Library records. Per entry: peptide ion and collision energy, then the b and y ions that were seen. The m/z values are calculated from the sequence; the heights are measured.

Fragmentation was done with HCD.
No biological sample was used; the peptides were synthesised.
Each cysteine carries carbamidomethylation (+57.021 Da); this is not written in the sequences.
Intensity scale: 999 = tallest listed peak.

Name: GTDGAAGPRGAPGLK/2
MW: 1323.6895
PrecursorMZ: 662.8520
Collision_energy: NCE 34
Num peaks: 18
147.113 999 y1
159.076 280 b2
260.197 110 y2
317.218 100 y3
402.162 100 b5
414.271 400 y4
497.793 100 y11++
526.304 490 y12++
533.257 140 b13++
583.817 200 y13++
795.484 120 y8
852.505 440 y9
911.433 300 b11
923.542 470 y10
1051.601 170 y12
1065.507 420 b13
1166.628 170 y13
1178.591 300 b14

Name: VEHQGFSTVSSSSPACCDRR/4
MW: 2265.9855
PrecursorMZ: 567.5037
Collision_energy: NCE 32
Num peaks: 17
166.114 10 y2++
175.119 50 y1
331.220 90 y2
366.177 30 b3
467.703 90 y7++
494.236 30 b4
511.219 60 y8++
551.257 40 b5
554.735 170 y9++
598.251 240 y10++
641.767 999 y11++
691.301 140 y12++
698.326 90 b6
741.825 60 y13++
785.358 50 b7
886.405 60 b8
887.386 30 y16++

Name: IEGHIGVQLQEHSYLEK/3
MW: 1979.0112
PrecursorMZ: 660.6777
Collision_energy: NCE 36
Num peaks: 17
147.113 759 y1
243.134 460 b2
276.155 539 y2
437.214 999 b4
550.298 330 b5
607.320 390 b6
639.335 589 y5
706.388 579 b7
715.867 320 y12++
772.409 320 y13++
776.394 809 y6
834.447 410 b8
905.436 470 y7
1033.495 340 y8
1146.579 519 y9
1274.638 230 y10
1430.727 340 y12

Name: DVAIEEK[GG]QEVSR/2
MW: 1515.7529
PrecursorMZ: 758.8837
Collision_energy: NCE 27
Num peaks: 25
175.119 50 y1
215.103 310 b2
262.151 290 y2
286.140 839 b3
361.219 130 y3
399.224 180 b4
430.733 20 y6++
490.262 160 y4
495.254 30 y7++
528.266 70 b5
559.775 130 y8++
616.318 360 y9++
618.321 250 y5
651.836 460 y10++
657.309 40 b6
701.370 50 y11++
860.458 300 y6
899.447 50 b7
989.501 480 y7
1027.505 30 b8
1118.544 999 y8
1156.548 30 b9
1231.628 230 y9
1255.616 60 b10
1302.665 170 y10